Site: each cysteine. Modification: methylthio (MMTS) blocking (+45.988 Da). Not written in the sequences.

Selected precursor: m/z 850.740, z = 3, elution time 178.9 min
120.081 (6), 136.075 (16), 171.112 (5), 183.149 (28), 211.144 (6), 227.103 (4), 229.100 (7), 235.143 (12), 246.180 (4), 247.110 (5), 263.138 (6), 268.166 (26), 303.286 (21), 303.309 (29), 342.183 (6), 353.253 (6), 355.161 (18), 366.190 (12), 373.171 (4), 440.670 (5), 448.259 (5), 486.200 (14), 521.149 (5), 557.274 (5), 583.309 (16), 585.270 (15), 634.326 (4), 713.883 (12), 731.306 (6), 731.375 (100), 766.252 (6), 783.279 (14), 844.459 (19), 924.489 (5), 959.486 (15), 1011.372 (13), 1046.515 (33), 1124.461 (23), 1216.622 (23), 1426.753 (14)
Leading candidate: VYCENQPMLPIGLSDIPGEAMVK, 0.99
Elemental formula: C111H180N26O34S4
Matched intensity: 84%
Precursor neutral mass: 2549.198 Da
Order not shown by the fragments: V1-Y2, C3-Q6, P7-M8, P10-I11, G12-L13, G18-E19, A20-M21, V22-K23
Peak labels:
Y immonium: 136.08
internal IG: 171.11
internal LP-CO: 183.15
internal LP: 211.14
internal PM: 229.10
a2: 235.14
y2: 246.18
b2: 263.14
internal PIG: 268.17
internal PML: 342.18
internal PGEA: 355.16
y7++: 366.19
internal GLSD: 373.17
y4: 448.26
internal PGEAM: 486.20
internal CENQ: 521.15
internal PIGLSD: 583.31
internal PGEAMV: 585.27
y6: 634.33
y14++: 713.88
y7: 731.38
b6-NH3: 766.25
b6: 783.28
y8: 844.46
y9: 959.49
b8: 1011.37
y10: 1046.52
b9: 1124.46
y12: 1216.62
y14: 1426.75

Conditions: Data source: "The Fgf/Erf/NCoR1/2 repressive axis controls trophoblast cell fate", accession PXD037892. Sample source (organism): Mus musculus. Sample conditions: strain: TSGFP trophoblast stem cell line; material: trophoblast stem cells; genotype: Tbl1x-3xFlag overexpression; treatment: PD0325901; dose: 3 µM; extract: anti-FLAG co-immunoprecipitation of nuclear extract, on-bead digest; method: Q Exactive HF. Digestion was done with trypsin. Fragmented by HCD.